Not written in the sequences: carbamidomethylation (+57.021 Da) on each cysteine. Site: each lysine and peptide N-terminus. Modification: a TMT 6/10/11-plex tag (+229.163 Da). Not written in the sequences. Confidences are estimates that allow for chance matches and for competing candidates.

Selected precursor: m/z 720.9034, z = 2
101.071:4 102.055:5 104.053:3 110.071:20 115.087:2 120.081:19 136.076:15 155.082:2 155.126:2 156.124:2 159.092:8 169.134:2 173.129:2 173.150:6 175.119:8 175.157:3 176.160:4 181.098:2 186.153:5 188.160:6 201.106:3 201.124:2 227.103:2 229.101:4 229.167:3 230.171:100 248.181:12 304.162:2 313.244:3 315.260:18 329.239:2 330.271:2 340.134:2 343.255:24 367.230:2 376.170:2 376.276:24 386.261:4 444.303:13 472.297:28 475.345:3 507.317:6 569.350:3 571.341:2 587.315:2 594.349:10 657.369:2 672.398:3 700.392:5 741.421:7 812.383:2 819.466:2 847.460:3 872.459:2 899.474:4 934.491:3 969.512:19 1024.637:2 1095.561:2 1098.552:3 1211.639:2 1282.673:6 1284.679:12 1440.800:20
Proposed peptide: LEPMFSMK
Conf.: 99%
Formula: C60[13C]8H111N11[15N]2O16S2
Precursor error: +0.0 ppm
Bond coverage: 7 of 7
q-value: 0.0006
Protein: Histone-lysine N-methyltransferase SETDB1 (SETDB1, Q15047)
Protein positions: 395-402
Observed mass: 1439.792 Da
Peak annotations: 102.06 [immonium E], 104.05 [immonium M], 120.08 [immonium F], 230.17 [tag ion], 315.26 [a1], 343.26 [b1], 376.17 [PMF internal], 376.28 [y1], 444.30 [a2], 472.30 [b2], 507.32 [y2], 569.35 [b3], 594.35 [y3], 672.40 [a4], 700.39 [b4], 741.42 [y4], 819.47 [a5], 847.46 [b5], 872.46 [y5], 934.49 [b6], 969.51 [y6], 1098.55 [y7], 1440.80 [p]

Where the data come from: Biological source: Homo sapiens. Conditions of this sample: strain: iPSC line with NKX2-1 GFP and SFTPC tdTomato reporters; material: iPSC-derived alveolar epithelial type 2 cells; genotype: doxycycline-inducible KRAS G12D in AAVS1; extract: whole proteome; tmt mix: doxycycline vs vehicle. The proteins were cleaved with trypsin. Analysis was carried out on Q Exactive HF-X. Peaks come from MaxQuant's processed lists, in which most multiply charged fragments are given as 1+.